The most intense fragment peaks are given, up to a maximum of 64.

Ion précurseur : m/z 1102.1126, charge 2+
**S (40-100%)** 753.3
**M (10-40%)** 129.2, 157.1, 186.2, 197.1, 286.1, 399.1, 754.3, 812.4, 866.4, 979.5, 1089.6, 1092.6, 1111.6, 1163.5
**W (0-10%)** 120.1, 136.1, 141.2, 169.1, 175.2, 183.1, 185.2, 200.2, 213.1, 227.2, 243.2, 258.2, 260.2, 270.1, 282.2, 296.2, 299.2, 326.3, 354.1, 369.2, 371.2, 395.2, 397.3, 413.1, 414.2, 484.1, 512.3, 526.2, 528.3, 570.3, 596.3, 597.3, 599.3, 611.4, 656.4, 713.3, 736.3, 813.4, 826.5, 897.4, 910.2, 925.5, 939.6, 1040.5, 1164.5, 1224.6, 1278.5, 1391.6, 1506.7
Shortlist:
#1 GVEILK(cam)DLDAILIPGGFGYR	90%
Calculated monoisotopic mass: 2202.2049 Da
Explained intensity: 67%
Cleavages seen: 16 of 19
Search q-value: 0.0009
Measured neutral mass: 2202.211 Da
Residues the ladder does not order: G1-V2, G16-F17, G18-Y19
Labelled peaks: y_7 at 753.3; b_3 at 286.1; y_9 at 979.5; b_4 at 399.1; y_8 at 866.4; y_11 at 1163.5; b_7 at 812.4; b_2 at 157.1; y_7 isotope at 754.3; b_10 at 1111.6; y_10 at 1092.6; y_1 at 175.2; b_9 at 1040.5; b_5 at 512.3; y_12 at 1278.5; y_7-NH3 at 736.3; b_8 at 925.5; b_11 at 1224.6; a_4 at 371.2; immonium F at 120.1; y_6 at 656.4; y_14 at 1506.7; immonium Y at 136.1; y_11 isotope at 1164.5; a_8 at 897.4; y_5 at 599.3; y_13 at 1391.6; a_3 at 258.2; b_7 isotope at 813.4; y_3 at 395.2

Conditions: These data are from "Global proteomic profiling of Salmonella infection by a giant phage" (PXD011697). Source organism: Salmonella phage SPN3US. Recorded for this sample: material: cells; medium: M9CA medium with glucose. Enzyme: trypsin. Source instrument: Orbitrap Fusion Lumos. Low-resolution MS/MS; allow 0.5 m/z on fragment masses.